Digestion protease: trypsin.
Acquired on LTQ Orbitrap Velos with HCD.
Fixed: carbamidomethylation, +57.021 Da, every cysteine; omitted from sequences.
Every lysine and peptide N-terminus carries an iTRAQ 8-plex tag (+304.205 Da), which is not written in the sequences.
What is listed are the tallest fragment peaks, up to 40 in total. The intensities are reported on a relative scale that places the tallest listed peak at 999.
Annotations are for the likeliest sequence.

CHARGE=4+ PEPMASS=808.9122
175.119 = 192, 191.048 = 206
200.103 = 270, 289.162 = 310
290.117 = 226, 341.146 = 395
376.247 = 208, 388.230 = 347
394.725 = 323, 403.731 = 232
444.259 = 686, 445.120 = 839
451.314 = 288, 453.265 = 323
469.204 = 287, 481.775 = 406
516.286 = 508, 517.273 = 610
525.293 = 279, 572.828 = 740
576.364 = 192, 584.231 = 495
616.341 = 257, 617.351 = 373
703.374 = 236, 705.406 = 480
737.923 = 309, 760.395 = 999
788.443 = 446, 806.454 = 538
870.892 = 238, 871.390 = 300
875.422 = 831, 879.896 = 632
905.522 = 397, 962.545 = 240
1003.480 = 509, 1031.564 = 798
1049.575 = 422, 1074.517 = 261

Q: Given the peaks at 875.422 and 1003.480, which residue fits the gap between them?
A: The difference is 128.058, which corresponds to glutamine (Q), residue mass 128.059.

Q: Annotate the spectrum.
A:
ion	m/z
y1	175.12
y2	289.16
y3	388.23
y4	517.27
y5	616.34
y6	703.37
y7	760.40
y8	875.42
y9	1003.48
y10	1074.52
y16^2+	879.90
b1	376.25
b3	576.36
b4	705.41
b5	806.45
b6	905.52
b7	962.55
b8	1049.58
y16-H2O^2+	870.89
y16-NH3^2+	871.39
b5-H2O	788.44
b8-H2O	1031.56
internal-AQ	200.10
internal-PDQ	341.15
internal-PDQQ	469.20
internal-PDQQD	584.23

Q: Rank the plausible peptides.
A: ASLETVGSLAQLPDQQDTAQDGSVEVNR
How sure: 0.99
Runners-up: none

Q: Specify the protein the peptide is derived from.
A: Golgin A3 (Golga3, D3ZLD5, Rattus norvegicus), residues 26 to 53.